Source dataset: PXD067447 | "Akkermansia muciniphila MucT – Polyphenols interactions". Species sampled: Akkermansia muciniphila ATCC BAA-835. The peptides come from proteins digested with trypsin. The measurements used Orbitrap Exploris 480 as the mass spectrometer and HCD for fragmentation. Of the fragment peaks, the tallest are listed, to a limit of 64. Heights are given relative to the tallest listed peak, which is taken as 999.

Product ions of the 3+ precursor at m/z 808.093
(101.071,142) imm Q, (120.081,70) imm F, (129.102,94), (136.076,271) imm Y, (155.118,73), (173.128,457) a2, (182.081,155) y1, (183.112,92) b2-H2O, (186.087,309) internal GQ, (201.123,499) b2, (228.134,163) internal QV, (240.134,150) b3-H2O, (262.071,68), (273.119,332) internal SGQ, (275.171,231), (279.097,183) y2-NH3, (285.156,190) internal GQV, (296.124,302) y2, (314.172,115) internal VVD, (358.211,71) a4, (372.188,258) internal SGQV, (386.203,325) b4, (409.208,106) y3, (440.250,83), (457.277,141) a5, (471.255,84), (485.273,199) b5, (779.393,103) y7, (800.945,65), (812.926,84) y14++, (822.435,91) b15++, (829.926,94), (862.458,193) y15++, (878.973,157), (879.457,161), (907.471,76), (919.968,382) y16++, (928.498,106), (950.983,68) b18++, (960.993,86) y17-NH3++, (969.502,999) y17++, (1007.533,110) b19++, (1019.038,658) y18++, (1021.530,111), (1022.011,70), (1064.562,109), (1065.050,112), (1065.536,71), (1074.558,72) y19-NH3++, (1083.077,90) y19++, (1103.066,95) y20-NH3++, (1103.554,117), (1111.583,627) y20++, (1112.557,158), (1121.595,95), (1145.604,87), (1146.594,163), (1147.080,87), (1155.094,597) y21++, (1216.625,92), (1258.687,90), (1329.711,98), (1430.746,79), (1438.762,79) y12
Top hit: LSGQVVDVADFERKVAEGILNY - almost certain, 99%
PTMs: none; Theoretical neutral mass: 2421.2540 Da; Share of listed intensity explained: 76%; Cleavages seen: 14 of 21; Protein's organism: Akkermansia muciniphila; Order taken from the database: A9-D10, F11-V15, A16-G18